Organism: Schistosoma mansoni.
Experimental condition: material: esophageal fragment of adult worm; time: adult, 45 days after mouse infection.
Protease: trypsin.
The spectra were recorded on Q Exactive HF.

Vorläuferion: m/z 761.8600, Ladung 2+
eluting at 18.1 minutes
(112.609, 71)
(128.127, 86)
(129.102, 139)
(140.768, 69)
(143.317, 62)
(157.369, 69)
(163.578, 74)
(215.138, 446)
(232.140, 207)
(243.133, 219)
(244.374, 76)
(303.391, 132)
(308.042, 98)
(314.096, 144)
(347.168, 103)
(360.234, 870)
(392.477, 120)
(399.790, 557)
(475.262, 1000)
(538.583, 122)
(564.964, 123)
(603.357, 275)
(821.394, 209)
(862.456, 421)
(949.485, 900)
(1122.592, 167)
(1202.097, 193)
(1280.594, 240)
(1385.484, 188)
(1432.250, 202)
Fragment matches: [(360.23, "y3 +GRK"), (475.26, "y4 +N(deam)"), (603.36, "y5 +K"), (862.46, "y8 +GAM"), (949.49, "y9 +S"), (1280.59, "y12 +DSE"), (243.13, "b2 +LE"), (129.10, "y1-H2O"), (215.14, "a2")]
Rank 1: LEDSESGAMKN(deam)GRK
Posterior probability: 0.90
Calculated monoisotopic mass: 1521.7093 Da; Mass error: -2.5 ppm; Intensity explained: 59%; Backbone bonds with an ion: 6 of 13; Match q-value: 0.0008; Residues whose order the peaks leave open: L1-E2, D3-E5, G7-M9, G12-K14